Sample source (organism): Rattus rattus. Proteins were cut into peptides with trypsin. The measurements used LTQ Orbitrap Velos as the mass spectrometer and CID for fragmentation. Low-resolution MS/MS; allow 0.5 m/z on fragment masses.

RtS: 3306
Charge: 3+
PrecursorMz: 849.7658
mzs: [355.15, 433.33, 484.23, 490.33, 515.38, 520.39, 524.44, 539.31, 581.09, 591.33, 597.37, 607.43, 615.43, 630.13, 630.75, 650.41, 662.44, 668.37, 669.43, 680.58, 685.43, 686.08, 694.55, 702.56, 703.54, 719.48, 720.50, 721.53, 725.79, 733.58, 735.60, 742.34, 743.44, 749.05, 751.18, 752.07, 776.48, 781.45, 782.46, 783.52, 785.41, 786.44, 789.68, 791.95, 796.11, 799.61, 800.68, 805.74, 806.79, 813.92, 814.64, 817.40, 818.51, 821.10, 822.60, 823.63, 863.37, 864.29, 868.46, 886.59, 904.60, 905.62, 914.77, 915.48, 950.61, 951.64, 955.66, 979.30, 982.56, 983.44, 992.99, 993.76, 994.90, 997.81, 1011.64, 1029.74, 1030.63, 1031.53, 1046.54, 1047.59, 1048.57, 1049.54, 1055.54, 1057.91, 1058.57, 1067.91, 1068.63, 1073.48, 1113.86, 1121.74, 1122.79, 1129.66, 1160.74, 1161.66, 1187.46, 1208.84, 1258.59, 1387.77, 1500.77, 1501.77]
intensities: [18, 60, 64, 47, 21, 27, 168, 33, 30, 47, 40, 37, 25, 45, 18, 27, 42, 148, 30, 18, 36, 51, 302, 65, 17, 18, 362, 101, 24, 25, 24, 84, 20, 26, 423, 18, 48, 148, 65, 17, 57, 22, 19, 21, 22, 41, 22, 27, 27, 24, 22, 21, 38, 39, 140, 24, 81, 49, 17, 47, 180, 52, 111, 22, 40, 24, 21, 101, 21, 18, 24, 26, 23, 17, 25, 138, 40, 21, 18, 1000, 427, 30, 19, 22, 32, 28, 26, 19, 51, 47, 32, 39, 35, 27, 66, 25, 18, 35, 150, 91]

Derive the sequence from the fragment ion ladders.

The uncharged mass of the precursor at m/z 849.7658 (3+) is 2546.276 Da.

y ions, from the C-terminus, starting at water plus a proton (19.018):
y(n) 490.33: +471.31 = an open gap
y(n) 591.33: +101.00 = T
y(n) 662.44: +71.11 = A
y(n) 776.48: +114.04 = N
y(n) 863.37: +86.89 = S
y(n) 950.61: +87.24 = S
y(n) 1047.59: +96.98 = P
y(n) 1160.74: +113.15 = L/I
Between the last y ion and the whole peptide (MH+): 1386.54 = an open gap

b ladder, read from the N-terminal end, beginning with a proton (1.007):
b1 433.33: +432.32 = Q with the terminal +304.21
b2 520.39: +87.06 = S
b3 607.43: +87.04 = S
b4 720.50: +113.07 = L/I
b6 904.60: +184.10 = possibly A + L/I, or P + S (order not shown)
b8 1129.66: +225.06 = possibly P + Q (order not shown)
b10 1387.77: +258.11 = a mass that would fit E + E
b11 1500.77: +113.00 = L/I

That gives [iTRAQ8plex]-QSSL<184.10><225.06><258.11>LPSSNAT<471.31>; these steps do not settle the rest. Read L as L or I.

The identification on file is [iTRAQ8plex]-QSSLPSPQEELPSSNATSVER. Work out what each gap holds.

184.10: PS, 184.085 by calculation
225.06: PQ, 225.111 by calculation
258.11: EE, 258.085 by calculation
471.31: SVER, 471.244 by calculation
Total: 2546.277 Da calculated, 2546.276 Da from the precursor.

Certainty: high, 99%
Peak labels: b1+ = 433.33 | y4+ = 490.33 | b2+ = 520.39 | y10++ = 524.44 | y5+ = 591.33 | b3+ = 607.43 | y6+ = 662.44 | b10++ = 694.55 | b4+ = 720.50 | b4+ M+1 = 721.53 | b11-H2O++ or b11-NH3++ = 742.34 | b11++ = 751.18 | y7+ = 776.48 | y15++ = 822.60 | y8+ = 863.37 | y8+ M+1 = 864.29 | b6+ = 904.60 | b6+ M+1 = 905.62 | y17++ = 914.77 | y9+ = 950.61 | y9+ M+1 = 951.64 | b16++ = 979.30 | b17++ = 1029.74 | y10+ = 1047.59 | y10+ M+1 = 1048.57 | b8+ = 1129.66 | y11+ = 1160.74 | y11+ M+1 = 1161.66 | b10+ = 1387.77 | b11+ = 1500.77 | b11+ M+1 = 1501.77